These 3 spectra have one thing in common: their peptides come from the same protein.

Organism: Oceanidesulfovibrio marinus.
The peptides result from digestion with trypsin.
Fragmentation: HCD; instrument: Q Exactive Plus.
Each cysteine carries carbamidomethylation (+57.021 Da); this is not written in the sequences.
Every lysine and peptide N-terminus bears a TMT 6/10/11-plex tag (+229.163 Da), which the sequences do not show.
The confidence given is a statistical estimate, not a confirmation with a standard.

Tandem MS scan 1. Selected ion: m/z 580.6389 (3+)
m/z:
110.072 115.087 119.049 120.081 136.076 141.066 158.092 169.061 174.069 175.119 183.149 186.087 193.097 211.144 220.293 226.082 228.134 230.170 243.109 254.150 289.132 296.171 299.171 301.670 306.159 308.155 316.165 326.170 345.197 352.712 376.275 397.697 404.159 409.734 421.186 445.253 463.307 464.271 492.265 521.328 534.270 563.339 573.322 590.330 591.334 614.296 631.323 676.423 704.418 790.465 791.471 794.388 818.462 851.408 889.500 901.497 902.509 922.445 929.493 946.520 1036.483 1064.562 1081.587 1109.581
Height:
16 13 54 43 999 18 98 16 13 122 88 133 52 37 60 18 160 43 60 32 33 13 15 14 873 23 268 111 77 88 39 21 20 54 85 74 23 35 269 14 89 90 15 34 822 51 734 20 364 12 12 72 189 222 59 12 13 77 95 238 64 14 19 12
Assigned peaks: 175.119 -> y1 +R, 306.159 -> y2 +M, 421.186 -> y3 +D, 534.270 -> y4 +L, 631.323 -> y5 +P, 316.165 -> y5^2+, 794.388 -> y6 +Y, 397.697 -> y6^2+, 851.408 -> y7 +G, 922.445 -> y8 +A, 1036.483 -> y9 +N, 345.197 -> b1 +D, 492.265 -> b2 +F, 591.334 -> b3 +V, 704.418 -> b4 +I, 818.462 -> b5 +N, 889.500 -> b6 +A, 946.520 -> b7 +G, 1109.581 -> b8 +Y, 158.092 -> y1-17, 289.132 -> y2-17, 404.159 -> y3-17, 614.296 -> y5-17, 573.322 -> b3-18, 929.493 -> b7-17, 464.271 -> a2, 563.339 -> a3, 676.423 -> a4, 790.465 -> a5, 1081.587 -> a8, 183.149 -> PL-28 internal, 186.087 -> NA internal, 211.144 -> PL internal, 228.134 -> IN internal, 243.109 -> NAG internal, 299.171 -> INA internal, 326.170 -> PLD internal, 120.081 -> imm. F, 136.076 -> imm. Y, 230.170 -> tag ion, 791.471 -> a5 isotope
Best candidate: DFVINAGYPLDMR - 99%

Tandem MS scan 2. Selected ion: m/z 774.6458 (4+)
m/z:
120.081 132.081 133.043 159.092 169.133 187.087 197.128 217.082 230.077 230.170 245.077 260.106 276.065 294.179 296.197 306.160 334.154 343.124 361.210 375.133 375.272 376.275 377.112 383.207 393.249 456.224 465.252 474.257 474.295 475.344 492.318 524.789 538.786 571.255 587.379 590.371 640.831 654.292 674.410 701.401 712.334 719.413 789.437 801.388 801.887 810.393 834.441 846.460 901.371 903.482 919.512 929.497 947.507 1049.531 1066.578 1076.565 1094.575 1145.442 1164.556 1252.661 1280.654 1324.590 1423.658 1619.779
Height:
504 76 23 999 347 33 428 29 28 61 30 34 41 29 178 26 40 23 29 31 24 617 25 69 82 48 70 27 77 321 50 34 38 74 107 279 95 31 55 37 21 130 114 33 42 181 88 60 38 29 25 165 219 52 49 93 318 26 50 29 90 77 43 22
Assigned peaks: 376.275 -> y1 +K, 475.344 -> y2 +V, 590.371 -> y3 +D, 719.413 -> y4 +E, 834.441 -> y5 +D, 1049.531 -> y7 +TN, 1164.556 -> y8 +D, 1324.590 -> y9 +C, 1423.658 -> y10 +V, 712.334 -> y10^2+, 1619.779 -> y12 +PV, 810.393 -> y12^2+, 361.210 -> b1 +M, 474.295 -> b2 +L, 587.379 -> b3 +L, 674.410 -> b4 +S, 789.437 -> b5 +D, 846.460 -> b6 +G, 947.507 -> b7 +T, 1094.575 -> b8 +F, 1280.654 -> b9 +W, 701.401 -> y4-18, 801.388 -> y12-18^2+, 801.887 -> y12-17^2+, 929.497 -> b7-18, 1076.565 -> b8-18, 919.512 -> a7, 1066.578 -> a8, 1252.661 -> a9, 169.133 -> PV-28 internal, 197.128 -> PV internal, 217.082 -> DT internal, 230.077 -> ND internal, 245.077 -> DE internal, 260.106 -> VC internal, 276.065 -> CD internal, 294.179 -> PVP internal, 296.197 -> VPV internal, 306.160 -> FW-28 internal, 334.154 -> FW internal, 375.133 -> VCD internal, 377.112 -> CDT internal, 383.207 -> WPV internal, 393.249 -> PVPV internal, 456.224 -> PVVC internal, 492.318 -> PVPVV internal, 571.255 -> PVVCD internal, 120.081 -> imm. F, 133.043 -> imm. C(cam), 159.092 -> imm. W, 230.170 -> tag ion
Best candidate: MLLSDGTFWPVPVVCDTNDEDVK - 99%

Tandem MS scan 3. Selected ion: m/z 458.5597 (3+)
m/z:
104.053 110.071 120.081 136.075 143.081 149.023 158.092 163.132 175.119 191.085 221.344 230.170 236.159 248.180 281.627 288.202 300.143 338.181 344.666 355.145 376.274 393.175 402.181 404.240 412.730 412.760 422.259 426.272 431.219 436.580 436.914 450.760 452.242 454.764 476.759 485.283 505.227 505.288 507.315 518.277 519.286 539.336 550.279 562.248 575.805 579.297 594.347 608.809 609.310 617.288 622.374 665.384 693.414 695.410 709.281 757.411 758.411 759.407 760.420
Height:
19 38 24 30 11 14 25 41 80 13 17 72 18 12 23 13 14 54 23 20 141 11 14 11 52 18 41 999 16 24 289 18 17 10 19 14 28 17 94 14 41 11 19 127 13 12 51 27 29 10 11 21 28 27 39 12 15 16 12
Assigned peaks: 376.274 -> y1 +K, 507.315 -> y2 +M, 594.347 -> y3 +S, 665.384 -> y4 +A, 505.227 -> b2 +CD, 562.248 -> b3 +G, 709.281 -> b4 +M(ox), 104.053 -> imm. M, 230.170 -> tag ion
Best candidate: CDGM(ox)ASMK - 99%

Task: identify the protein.
sulfate adenylyltransferase (sat, A0A6P1ZKR7).

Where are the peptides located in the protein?
MLLSDGTFWPVPVVCDTNDEDVK (73-95), DFVINAGYPLDMR (265-277), CDGMASMK (356-363).

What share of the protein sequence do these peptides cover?
Out of 428 residues, 44; that is 10%.